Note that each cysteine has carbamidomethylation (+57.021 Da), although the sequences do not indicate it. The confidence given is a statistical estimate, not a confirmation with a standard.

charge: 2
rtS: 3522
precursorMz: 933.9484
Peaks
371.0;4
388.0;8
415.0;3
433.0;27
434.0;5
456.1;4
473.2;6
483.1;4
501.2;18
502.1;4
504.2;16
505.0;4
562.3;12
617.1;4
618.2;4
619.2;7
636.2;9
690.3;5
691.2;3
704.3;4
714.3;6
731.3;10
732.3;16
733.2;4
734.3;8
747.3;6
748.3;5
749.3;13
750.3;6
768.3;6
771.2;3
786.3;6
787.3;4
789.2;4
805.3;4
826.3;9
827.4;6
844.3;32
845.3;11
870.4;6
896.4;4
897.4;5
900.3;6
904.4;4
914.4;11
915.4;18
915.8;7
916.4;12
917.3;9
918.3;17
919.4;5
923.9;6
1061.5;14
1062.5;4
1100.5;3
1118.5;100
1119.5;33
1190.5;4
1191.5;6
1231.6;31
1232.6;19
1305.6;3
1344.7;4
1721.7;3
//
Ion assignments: y4 at 388.0, y6 +SS at 562.3, y8 +GD at 734.3, y11 +EPT at 1061.5, y12 +G at 1118.5, y13 +I at 1231.6, y14 +L at 1344.7, b5 at 636.2, b6 +I at 749.3, b11 at 1190.5, b12 +D at 1305.6, y10-18 at 914.4, y10-17 at 915.4, y12-18 at 1100.5, b5-17 at 619.2, b6-18 at 731.3, b6-17 at 732.3, b7-17 at 789.2, b8-17 at 918.3, b6-17+i at 733.2, b6+i at 750.3, b8-17+i at 919.4, y11+i at 1062.5, y12+i at 1119.5, y13+i at 1232.6
Peptide: FTCNLIGEPTGDSSAGIK
Confidence in the match: 90%
Other contenders: nothing close
Modified residues: only the fixed ones
Elemental formula: C79H127N21O29S
Calculated mass: 1865.8829 Da
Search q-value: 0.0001
Residues the ladder does not order: F1-N4, E8-T10, A15-K18

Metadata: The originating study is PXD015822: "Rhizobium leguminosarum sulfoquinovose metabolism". Sample source (organism): Rhizobium cf. leguminosarum. The sample: material: whole cell lysate; treatment: sulfoquinovose. The sample was digested using trypsin. Instrument: LTQ Orbitrap Elite, CID. Expect fragment mass errors of up to 0.5 m/z.